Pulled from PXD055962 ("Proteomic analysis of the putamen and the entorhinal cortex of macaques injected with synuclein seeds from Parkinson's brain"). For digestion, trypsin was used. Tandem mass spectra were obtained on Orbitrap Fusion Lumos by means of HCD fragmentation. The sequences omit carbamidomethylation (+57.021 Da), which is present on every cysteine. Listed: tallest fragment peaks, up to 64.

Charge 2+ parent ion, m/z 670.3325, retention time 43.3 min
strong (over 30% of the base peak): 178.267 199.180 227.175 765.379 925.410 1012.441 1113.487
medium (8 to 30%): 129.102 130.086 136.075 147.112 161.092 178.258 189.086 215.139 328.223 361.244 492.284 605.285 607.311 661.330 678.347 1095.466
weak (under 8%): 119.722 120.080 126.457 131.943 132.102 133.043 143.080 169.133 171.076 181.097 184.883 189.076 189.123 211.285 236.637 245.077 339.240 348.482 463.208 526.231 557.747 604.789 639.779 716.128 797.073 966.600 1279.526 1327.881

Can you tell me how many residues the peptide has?
Residues: 12.

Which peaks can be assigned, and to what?
147.112: y1, 361.244: y3, 492.284: y4, 607.311: y5, 678.347: y6, 765.379: y7, 925.410: y8, 463.208: y8(2+), 1012.441: y9, 1113.487: y10, 227.175: b2, 328.223: b3, 129.102: y1-H2O, 130.086: y1-NH3, 604.789: y11-H2O(2+), 199.180: a2, 661.330: precursor-H2O(2+), 161.092: int TS-CO, 171.076: int TS-H2O, 189.086: int TS, 215.139: int LT, 133.043: imm(C(cam))

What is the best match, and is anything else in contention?
LLTSCSADMTIK (99%)

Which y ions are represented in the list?
y1, y3, y4, y5, y6, y7, y8, y9 and y10.